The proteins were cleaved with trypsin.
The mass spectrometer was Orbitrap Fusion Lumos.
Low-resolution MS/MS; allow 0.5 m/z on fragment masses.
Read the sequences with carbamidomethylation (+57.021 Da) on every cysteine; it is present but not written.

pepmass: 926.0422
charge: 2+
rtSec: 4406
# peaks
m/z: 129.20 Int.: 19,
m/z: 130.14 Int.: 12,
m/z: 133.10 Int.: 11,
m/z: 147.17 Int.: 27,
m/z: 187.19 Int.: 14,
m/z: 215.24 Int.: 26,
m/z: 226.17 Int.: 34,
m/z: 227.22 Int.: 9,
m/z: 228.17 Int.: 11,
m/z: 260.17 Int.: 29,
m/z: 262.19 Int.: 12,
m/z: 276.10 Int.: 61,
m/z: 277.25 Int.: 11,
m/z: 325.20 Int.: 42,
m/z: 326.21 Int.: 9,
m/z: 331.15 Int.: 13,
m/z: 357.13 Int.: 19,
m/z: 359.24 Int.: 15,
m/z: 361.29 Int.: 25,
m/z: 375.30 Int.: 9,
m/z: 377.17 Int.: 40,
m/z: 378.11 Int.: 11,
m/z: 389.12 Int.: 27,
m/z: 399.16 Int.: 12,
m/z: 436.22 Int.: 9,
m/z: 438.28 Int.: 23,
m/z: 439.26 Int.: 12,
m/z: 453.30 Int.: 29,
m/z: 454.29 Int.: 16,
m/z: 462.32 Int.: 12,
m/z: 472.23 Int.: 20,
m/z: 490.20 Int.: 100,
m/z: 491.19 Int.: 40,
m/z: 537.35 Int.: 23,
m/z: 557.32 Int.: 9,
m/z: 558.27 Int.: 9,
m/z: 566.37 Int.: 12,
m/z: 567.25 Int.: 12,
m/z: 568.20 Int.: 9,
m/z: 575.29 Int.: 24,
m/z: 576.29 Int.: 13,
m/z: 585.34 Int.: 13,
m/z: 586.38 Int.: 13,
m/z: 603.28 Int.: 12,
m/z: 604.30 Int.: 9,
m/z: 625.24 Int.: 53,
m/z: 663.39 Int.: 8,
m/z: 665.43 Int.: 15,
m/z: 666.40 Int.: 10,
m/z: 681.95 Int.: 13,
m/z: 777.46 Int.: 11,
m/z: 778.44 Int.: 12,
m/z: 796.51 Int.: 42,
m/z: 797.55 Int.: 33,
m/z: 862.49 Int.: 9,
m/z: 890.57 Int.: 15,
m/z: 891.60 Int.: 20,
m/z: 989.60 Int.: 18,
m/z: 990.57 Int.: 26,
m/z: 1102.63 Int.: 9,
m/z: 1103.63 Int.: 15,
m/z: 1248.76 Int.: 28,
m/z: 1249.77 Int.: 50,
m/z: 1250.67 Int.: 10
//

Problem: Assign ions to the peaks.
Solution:
m/z 147.17: y1 +K
m/z 260.17: y2 +I
m/z 359.24: y3 +V
m/z 586.38: y5 +NI
m/z 796.51: y7 +PL
m/z 1248.76: y11
m/z 625.24: y11++
m/z 215.24: b2 +LT
m/z 375.30: b3 +C
m/z 490.20: b4 +D
m/z 603.28: b5 +I
m/z 778.44: y7-H2O
m/z 357.13: b3-H2O
m/z 585.34: b5-H2O
m/z 187.19: a2
m/z 575.29: a5
m/z 472.23: b4-H2O or y4
m/z 491.19: b4 M+1

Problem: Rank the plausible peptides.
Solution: LTCDIPQVKPLNIVIK
Est. probability: 0.99
Other candidates: none found